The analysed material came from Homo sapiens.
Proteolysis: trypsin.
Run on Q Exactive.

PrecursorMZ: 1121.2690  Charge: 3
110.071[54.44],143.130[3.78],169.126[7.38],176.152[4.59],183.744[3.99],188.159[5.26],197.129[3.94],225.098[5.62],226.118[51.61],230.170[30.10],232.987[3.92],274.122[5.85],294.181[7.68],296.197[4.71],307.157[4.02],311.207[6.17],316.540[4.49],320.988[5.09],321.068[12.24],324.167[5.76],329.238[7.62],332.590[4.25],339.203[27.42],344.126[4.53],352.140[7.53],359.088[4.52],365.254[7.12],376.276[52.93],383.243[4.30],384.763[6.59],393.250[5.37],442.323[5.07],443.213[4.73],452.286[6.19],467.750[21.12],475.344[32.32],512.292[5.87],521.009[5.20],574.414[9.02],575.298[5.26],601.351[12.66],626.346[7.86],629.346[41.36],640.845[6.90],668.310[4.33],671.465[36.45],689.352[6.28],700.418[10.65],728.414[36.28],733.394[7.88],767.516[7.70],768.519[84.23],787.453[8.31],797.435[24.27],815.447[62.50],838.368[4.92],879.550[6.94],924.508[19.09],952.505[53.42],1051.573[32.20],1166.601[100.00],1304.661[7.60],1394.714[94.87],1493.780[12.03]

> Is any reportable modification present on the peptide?
Yes. What should be reported: a TMT 6/10/11-plex tag on the N-terminus, carbamidomethylation on C18, carbamidomethylation on C19 and a TMT 6/10/11-plex tag on K26.

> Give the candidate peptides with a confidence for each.
[TMT6plex]-VNGEVSHVDIDVLPQIIC[Carbamidomethyl]C[Carbamidomethyl]SEPPVVK[TMT6plex], 0.99

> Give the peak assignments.
b9 1166.60
b11 1394.71
y5 768.52
b6 815.45
immonium H 110.07
b7 952.51
y1 376.28
internal-PQ 226.12
b4 629.35
y4 671.47
b5 728.41
y2 475.34
b8 1051.57
tag ion 230.17
internal-LPQ 339.20
b6-H2O 797.44
b7-H2O++ 467.75
a7 924.51
a4 601.35
internal-C[Carbamidomethyl]C[Carbamidomethyl] 321.07
b12 1493.78
a5 700.42
y3 574.41
a6 787.45
internal-PPV 294.18
b1 329.24
y9 1304.66
y6-H2O 879.55
y5++ 384.76
b11-NH3++ 689.35
internal-LPQI 452.29
internal-IC[Carbamidomethyl] 274.12
internal-VSH 324.17
internal-SH 225.10
internal-PPVV 393.25
internal-VDID 443.21
internal-PVV 296.20
internal-PV 197.13

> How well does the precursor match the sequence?
We calculate m/z 1121.2682, so the error is +0.7 ppm.